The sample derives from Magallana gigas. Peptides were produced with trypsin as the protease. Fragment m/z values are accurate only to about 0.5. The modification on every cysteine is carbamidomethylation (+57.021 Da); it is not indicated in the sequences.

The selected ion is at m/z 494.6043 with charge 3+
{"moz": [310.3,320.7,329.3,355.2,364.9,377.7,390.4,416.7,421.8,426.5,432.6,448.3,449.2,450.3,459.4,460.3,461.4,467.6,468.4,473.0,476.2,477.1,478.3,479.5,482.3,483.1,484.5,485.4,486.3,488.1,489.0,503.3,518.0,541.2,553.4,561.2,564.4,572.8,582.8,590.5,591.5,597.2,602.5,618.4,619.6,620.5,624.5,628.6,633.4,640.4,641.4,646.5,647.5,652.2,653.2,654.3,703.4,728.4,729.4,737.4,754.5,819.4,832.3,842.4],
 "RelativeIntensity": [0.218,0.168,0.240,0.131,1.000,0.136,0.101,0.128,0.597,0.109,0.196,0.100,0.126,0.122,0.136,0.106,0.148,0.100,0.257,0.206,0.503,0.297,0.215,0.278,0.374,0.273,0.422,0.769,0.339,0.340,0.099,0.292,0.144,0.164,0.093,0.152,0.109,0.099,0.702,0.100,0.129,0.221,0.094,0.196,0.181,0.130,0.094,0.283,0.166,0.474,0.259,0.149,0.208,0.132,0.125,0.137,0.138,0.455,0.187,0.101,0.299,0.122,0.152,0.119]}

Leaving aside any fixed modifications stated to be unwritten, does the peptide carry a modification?
No, none to report.

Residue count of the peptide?
A total of 13 residues.

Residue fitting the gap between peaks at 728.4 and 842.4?
The separation is 114.0, consistent with asparagine (N) at residue mass 114.0.

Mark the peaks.
503.3 -> y(4) | 728.4 -> y(6) +PQ | 364.9 -> y(6)++ | 842.4 -> y(7) +N | 421.8 -> y(7)++ | 564.4 -> y(10)++ +EGV | 628.6 -> y(11)++ +Q | 355.2 -> b(3) +LLQ | 640.4 -> b(6) +EGV | 320.7 -> b(6)++ | 754.5 -> b(7) +N | 426.5 -> b(8)++ +P | 641.4 -> b(6) 13C | 729.4 -> y(6) 13C

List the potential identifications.
LLQEGVNPQQLDK
P(correct): 99%

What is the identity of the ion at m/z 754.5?
Peak m/z 754.5 -> b(7): the first 7 residues (LLQEGVN), charge 1+.